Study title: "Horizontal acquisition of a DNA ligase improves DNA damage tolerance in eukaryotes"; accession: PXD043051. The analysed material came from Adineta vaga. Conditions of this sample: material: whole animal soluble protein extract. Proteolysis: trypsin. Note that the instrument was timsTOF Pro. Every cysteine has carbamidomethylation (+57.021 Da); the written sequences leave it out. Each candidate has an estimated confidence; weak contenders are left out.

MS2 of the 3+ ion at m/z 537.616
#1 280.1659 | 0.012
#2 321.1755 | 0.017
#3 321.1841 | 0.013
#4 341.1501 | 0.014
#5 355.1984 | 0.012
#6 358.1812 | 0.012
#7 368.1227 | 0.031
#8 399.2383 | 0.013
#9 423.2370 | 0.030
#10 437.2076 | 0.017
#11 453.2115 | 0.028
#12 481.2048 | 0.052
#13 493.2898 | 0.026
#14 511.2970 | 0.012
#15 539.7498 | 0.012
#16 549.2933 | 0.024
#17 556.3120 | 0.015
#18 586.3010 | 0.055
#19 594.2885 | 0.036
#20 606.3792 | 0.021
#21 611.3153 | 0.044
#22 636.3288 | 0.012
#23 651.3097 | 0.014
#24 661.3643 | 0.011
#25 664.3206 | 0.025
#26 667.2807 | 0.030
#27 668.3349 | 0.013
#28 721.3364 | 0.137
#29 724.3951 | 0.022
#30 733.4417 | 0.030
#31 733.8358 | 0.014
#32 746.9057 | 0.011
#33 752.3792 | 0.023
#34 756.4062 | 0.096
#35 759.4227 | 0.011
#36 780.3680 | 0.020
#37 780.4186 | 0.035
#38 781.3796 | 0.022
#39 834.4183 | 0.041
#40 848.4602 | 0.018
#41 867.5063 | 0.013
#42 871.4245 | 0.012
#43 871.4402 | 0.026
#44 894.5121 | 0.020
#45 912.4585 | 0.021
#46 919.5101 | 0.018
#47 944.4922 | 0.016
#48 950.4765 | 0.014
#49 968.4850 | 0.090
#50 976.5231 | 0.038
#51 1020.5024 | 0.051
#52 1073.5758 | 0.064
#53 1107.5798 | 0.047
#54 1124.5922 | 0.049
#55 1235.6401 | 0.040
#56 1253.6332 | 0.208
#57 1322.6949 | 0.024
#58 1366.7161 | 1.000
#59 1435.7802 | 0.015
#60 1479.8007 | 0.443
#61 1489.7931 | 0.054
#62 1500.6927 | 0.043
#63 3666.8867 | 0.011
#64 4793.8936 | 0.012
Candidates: {"MLLERPDGLYTFR": "99%"}
Modifications: none
Matched intensity: 60%
Backbone bonds with an ion: 9 of 12
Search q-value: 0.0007
Fragment annotation: {"y11": 1366.7161, "y12": 1479.8007, "y10": 1253.6332, "y6": 756.4062, "y8": 968.4850, "y4": 586.3010, "y9": 1124.5922, "y3": 423.2370, "b8": 912.4585, "y8-H2O": 950.4765, "LER internal": 399.2383, "b11-H2O^2": 636.3288}